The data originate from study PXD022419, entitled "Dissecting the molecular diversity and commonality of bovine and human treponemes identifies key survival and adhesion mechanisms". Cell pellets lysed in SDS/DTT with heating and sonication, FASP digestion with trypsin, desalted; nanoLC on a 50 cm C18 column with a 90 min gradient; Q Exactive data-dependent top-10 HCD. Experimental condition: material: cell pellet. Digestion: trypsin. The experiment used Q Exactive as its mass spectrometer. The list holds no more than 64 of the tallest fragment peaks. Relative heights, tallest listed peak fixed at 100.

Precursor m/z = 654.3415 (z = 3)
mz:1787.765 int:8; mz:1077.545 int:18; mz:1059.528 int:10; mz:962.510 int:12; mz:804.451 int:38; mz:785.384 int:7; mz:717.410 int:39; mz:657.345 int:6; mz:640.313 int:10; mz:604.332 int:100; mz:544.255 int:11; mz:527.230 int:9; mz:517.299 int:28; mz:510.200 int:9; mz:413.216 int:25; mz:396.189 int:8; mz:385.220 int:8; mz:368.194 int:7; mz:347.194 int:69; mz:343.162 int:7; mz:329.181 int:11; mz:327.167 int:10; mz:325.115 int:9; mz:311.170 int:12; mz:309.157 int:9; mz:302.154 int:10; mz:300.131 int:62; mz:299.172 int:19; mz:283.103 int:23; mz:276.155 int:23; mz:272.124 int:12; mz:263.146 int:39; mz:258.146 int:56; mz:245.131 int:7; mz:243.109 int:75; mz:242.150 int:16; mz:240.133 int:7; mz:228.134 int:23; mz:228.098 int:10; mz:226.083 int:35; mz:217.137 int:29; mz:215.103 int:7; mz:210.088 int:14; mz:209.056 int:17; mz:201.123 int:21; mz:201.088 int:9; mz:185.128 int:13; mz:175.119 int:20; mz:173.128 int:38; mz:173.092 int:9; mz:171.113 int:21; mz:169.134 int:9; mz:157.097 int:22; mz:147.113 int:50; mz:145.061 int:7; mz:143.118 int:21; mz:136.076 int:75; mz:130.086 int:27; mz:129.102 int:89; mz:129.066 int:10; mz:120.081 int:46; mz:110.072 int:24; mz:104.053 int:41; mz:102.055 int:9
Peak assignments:
147.113  y1
276.155  y2
347.194  y3
517.299  y5
604.332  y6
717.410  y7
804.451  y8
962.510  y10
1077.545  y11
243.109  b2
300.131  b3
413.216  b4
544.255  b5
657.345  b6
129.102  y1-H2O
130.086  y1-NH3
258.146  y2-H2O
329.181  y3-H2O
1059.528  y11-H2O
226.083  b2-NH3
283.103  b3-NH3
396.189  b4-NH3
527.230  b5-NH3
640.313  b6-NH3
385.220  a4
129.066  int. AG
143.118  int. GI-CO
145.061  int. SG
157.097  int. GV
171.113  int. GI
173.092  int. AE-CO
173.128  int. SI-CO
185.128  int. IA
201.088  int. AE
201.123  int. SI
215.103  int. VD
217.137  int. IM-CO
228.134  int. AGV
242.150  int. IAG
245.131  int. IM
272.124  int. GVD
299.172  int. QGI
302.154  int. GIM
343.162  int. AGVD
102.055  E immonium
104.053  M immonium
ID: NQGIMIAGVDGTSISGIAEK
How sure: confident
Modified residues: none; Elemental formula: C82H141N23O30S; Theoretical neutral mass: 1959.9935 Da; Mass error: +4.7 ppm; Intensity explained: 78%; Bonds covered: 14 of 19; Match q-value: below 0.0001